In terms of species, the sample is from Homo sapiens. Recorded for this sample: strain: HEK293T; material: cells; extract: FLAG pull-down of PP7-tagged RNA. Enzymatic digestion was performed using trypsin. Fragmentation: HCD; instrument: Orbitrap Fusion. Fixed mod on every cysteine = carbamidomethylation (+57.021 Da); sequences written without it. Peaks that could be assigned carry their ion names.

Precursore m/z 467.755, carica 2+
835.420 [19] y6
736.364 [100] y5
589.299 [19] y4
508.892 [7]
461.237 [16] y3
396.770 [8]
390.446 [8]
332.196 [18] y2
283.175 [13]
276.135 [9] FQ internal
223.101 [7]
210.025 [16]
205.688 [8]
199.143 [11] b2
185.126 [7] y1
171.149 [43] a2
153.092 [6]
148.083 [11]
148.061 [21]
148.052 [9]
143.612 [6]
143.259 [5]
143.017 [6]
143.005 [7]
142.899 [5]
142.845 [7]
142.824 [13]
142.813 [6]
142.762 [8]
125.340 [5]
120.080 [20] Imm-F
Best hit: VVFQEFR[Label:13C(6)15N(4)]
P(correct): 99%
Monoisotopic mass: 933.4948 Da; Bonds covered: 6 of 6; Protein: Myosin-9 (MYH9, P35579); Taxon: Homo sapiens